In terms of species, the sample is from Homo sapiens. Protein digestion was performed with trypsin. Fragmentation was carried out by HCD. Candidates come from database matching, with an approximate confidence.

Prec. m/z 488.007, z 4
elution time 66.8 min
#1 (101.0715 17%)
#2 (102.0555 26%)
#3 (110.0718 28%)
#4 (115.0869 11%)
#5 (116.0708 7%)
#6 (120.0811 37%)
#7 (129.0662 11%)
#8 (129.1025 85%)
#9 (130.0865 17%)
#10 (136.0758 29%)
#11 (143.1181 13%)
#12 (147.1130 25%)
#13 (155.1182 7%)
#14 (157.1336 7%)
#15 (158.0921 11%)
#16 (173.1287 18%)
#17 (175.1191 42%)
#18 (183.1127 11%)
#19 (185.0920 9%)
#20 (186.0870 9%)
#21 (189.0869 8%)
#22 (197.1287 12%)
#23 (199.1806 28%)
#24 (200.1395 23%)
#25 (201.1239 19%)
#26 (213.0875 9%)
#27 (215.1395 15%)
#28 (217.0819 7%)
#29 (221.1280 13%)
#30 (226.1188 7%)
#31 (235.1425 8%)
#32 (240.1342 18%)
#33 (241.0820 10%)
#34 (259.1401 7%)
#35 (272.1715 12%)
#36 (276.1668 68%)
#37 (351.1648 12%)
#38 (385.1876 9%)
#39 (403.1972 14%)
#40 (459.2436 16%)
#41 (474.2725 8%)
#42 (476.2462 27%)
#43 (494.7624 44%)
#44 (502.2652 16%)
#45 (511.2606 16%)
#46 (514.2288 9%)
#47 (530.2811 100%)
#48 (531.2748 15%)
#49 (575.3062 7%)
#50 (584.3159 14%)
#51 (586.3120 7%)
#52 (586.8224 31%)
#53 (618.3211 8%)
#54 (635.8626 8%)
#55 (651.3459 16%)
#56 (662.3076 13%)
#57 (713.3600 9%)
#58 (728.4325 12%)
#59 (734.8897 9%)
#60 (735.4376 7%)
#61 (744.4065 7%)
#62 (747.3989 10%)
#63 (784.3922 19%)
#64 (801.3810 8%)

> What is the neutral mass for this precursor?
Take the m/z, subtract 1.00728, multiply what remains by 4, and you get 1947.999 Da.

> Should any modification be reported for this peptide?
The answer is no.

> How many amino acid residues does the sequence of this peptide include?
It contains 17 residues.

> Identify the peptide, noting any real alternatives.
EKYVQELAAVRADAETR
Reliability: 99%

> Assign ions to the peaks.
y10++ at 530.2811; y2+ at 276.1668; y9++ at 494.7624; y1+ at 175.1191; y11++ at 586.8224; imm(Y) at 136.0758; y4+ at 476.2462; a1+ at 102.0555; b2-H2O+ at 240.1342; imm(Q) at 101.0715; b4-H2O+ at 502.2652; y12++ at 651.3459; y8++ at 459.2436; b3-H2O+ at 403.1972; y6+ at 662.3076; y1-NH3+ at 158.0921; y7-NH3+ at 801.3810; y2-NH3+ at 259.1401

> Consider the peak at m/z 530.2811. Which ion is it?
The signal at m/z 530.2811 is annotated y10++: the last 10 residues (AAVRADAETR), charge 2+.

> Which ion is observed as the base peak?
The peak at m/z 530.2811 is the ion y10++, which here means the last 10 residues (AAVRADAETR), charge 2+.

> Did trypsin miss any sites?
2, namely after K2 and R11.